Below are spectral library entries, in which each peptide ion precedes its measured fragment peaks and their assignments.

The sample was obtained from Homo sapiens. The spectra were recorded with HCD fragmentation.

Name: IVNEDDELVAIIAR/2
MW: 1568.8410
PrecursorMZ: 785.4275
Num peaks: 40
120.081 6
136.076 37
175.119 12 y1
185.165 60 a2
187.108 9
213.160 35 b2
214.118 6 int(VN)
215.103 7
216.098 11 int(NE-CO)
226.082 8 int(NE-H2O)
244.093 19 int(NE)
246.156 13 y2
249.160 22
263.139 7
277.154 26
295.165 20
327.133 6
327.203 17 b3
328.186 6
359.119 7 int(NED)
359.240 32 y3
378.167 15
392.181 100
463.256 30
472.324 16 y4
491.249 19
543.361 55 y5
609.294 7
626.315 7
642.429 44 y6
755.513 29 y7
815.343 8 b7
884.555 23 y8
999.588 30 y9
1073.540 6
1114.609 53 y10
1243.651 26 y11
1340.671 10 y12-NH3
1357.696 71 y12
1468.729 6
Posterior probability: 99%